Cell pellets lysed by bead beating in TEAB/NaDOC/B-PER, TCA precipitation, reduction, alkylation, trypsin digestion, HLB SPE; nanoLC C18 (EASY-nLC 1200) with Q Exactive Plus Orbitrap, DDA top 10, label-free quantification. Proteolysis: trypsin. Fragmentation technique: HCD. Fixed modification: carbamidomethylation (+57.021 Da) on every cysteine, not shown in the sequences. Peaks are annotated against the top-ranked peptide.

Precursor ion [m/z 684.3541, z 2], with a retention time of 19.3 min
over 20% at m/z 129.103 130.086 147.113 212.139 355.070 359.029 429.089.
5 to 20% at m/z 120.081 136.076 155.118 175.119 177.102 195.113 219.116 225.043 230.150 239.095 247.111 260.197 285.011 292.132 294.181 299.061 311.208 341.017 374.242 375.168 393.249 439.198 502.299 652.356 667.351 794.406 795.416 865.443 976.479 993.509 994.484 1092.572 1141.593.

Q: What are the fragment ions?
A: 129.103 [y1-H2O]; 130.086 [y1-NH3]; 136.076 [imm(Y)]; 147.113 [y1]; 212.139 [b2-CH4SO]; 260.197 [y2]; 311.208 [b3-CH4SO]; 374.242 [y3]; 375.168 [int(M[Oxidation]VQ)]; 502.299 [y4]; 652.356 [parent-CH4SO++]; 794.406 [y6]; 865.443 [y7]; 976.479 [y8-NH3]; 993.509 [y8]; 1092.572 [y9]

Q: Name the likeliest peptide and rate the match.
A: KM[Oxidation]VQAYEQNLK (0.99)

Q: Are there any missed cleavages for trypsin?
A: 1 found, after K1.

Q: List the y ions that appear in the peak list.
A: y1, y2, y3, y4, y6, y7, y8 and y9.

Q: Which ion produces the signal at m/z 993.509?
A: The peak at m/z 993.509 comes from y8, that is, the last 8 residues (QAYEQNLK), charge 1+.